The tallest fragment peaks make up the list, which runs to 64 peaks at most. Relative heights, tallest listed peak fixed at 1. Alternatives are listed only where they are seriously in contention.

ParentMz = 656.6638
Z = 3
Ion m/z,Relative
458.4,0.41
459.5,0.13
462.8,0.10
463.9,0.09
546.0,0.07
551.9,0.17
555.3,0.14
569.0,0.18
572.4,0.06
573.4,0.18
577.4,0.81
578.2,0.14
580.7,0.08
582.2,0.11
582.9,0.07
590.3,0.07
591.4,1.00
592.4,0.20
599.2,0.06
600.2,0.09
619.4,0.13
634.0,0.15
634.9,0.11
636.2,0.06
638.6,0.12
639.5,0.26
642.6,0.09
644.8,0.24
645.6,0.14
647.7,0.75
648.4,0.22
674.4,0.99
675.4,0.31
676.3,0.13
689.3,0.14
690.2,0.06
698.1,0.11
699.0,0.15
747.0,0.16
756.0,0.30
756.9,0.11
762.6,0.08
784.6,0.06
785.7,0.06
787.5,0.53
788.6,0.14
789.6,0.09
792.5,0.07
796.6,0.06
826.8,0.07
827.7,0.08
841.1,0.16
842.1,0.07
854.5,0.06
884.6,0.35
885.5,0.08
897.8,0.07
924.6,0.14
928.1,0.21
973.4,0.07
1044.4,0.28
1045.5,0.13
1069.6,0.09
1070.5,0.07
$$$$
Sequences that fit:
1) LSDEERENAHITDGLIR	firm
Modified residues: none | Molecular formula: C81H134N26O31 | Calculated mass: 1966.9708 Da | Error: -0.6 ppm | Share of listed intensity explained: 55% | Residues the ladder does not order: D3-E4, R6-N8, I16-R17
Fragment assignments: 458.4 y4, 573.4 y5, 674.4 y6, 787.5 y7, 924.6 y8, 462.8 y8^2, 698.1 y12^2, 762.6 y13^2, 884.6 y15^2, 928.1 y16^2, 973.4 b8, 1044.4 b9, 591.4 b10^2, 647.7 b11^2, 756.0 b13^2, 784.6 b14^2, 841.1 b15^2, 555.3 y10^2 or y5-18, 459.5 y4 M+1, 675.4 y6 M+1, 788.6 y7 M+1, 1045.5 b9 M+1

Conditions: Species listed for the study: Bathymodiolus thermophilus and Bathymodiolus azoricus. Recorded for this sample: material: gill tissue. Digestion enzyme: trypsin. MS2 resolution: low (0.5 m/z tolerance).